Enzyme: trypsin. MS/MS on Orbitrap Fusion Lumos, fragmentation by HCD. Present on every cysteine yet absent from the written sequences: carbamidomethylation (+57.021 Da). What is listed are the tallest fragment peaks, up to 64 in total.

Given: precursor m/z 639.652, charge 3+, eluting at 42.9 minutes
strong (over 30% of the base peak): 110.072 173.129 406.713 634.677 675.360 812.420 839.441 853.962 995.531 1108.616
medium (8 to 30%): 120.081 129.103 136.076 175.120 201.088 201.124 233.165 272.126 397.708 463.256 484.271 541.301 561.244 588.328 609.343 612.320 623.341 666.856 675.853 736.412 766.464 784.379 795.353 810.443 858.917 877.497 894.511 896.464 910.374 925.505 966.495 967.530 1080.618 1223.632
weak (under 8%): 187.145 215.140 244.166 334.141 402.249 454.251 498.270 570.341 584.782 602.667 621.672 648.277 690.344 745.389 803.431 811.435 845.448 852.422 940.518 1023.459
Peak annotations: y1 at 175.120 | y6 at 690.344 | y7 at 803.431 | y8 at 966.495 | y15^2 at 858.917 | b2 at 201.124 | a2 at 173.129 | a3 at 244.166 | imm(H) at 110.072 | imm(Y) at 136.076
Peptide: SLAENADHIYLATDLDR (high)
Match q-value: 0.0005 | Measured neutral mass: 1915.934 Da | Residues whose order the peaks leave open: S1-L2, A3-I9, A12-D16